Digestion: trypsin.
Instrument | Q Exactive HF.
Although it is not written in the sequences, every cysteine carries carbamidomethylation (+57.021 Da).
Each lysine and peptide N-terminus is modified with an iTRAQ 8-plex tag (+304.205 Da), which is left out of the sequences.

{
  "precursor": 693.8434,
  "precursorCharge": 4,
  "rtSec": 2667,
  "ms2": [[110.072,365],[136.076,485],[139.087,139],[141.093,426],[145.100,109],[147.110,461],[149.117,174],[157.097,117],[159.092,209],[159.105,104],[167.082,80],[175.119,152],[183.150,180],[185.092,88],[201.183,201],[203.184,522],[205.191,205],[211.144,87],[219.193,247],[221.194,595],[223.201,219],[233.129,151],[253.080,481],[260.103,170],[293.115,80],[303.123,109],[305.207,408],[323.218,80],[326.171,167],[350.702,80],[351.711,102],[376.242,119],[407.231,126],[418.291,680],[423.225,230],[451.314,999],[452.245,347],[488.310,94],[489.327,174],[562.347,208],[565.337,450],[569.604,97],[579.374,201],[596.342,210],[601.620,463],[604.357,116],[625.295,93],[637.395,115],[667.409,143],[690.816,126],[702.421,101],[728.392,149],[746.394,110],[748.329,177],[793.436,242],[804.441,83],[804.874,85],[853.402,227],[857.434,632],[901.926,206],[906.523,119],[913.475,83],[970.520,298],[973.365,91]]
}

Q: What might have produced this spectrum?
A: M(ox)LYELPPLDMGSCDQHNK
Probability: 99%
Lower-ranked matches: nothing close

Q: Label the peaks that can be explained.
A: y1+ = 451.31, b4+ = 857.43, imm Y = 136.08, y13+++ = 601.62, b2+ = 565.34, imm H = 110.07, b1+ = 452.25, b5+ = 970.52, b4-CH4SO+ = 793.44, int(PPLD) = 423.23, y12++ = 853.40, y13++ = 901.93, y10++ = 748.33, int(PLD) = 326.17, b3+ = 728.39, y9++ = 690.82, y4-NH3++ = 407.23, b5-CH4SO+ = 906.52, y3++ = 351.71, y3+ = 702.42, y8++ = 625.30, y11++ = 804.87

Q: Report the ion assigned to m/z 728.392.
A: The signal at m/z 728.392 is annotated b3+: the first 3 residues (MLY), charge 1+.

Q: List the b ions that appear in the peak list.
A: b1, b2, b3, b4 and b5.